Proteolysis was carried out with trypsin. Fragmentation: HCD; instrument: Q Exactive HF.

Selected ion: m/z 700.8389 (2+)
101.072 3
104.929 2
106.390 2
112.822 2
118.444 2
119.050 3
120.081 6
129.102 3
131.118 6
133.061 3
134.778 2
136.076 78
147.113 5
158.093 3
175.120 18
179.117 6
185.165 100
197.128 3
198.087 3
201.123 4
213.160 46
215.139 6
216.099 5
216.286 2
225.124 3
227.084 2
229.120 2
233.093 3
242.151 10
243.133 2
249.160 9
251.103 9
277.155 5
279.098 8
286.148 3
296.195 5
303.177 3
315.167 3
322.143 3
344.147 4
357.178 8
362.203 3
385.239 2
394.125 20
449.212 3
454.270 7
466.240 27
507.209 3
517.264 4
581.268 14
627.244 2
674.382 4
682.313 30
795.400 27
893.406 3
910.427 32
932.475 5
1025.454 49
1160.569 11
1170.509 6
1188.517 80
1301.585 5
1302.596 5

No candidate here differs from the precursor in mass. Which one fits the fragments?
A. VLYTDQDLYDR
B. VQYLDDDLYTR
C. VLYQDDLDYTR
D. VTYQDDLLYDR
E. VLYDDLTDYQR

E (VLYDDLTDYQR).

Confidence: 99%
Labelled peaks:
- 185.165: a_2
- 1188.517: y_9
- 136.076: immonium Y
- 1025.454: y_8
- 213.160: b_2
- 910.427: y_7
- 682.313: y_5
- 466.240: y_3
- 795.400: y_6
- 394.125: int YDD
- 175.120: y_1
- 581.268: y_4
- 251.103: int YD-CO
- 249.160: int LY-CO
- 279.098: int YD
- 215.139: int LT
- 1170.509: y_9-H2O
- 277.155: int LY
- 344.147: int DDL
- 201.123: int DL-CO
- 303.177: y_2
- 507.209: int LYDD
- 893.406: y_7-NH3
- 101.072: immonium Q
- 449.212: y_3-NH3
- 197.128: int LT-H2O
- 158.093: y_1-NH3
- 286.148: y_2-NH3
- 229.120: int DL
Likely also present: LQDLEEALQQSK, charge 2, m/z 701.36; its peaks: y_1 147.113, b_2 242.151, b_3 357.178, y_3 362.203, y_6 674.382, y_8 932.475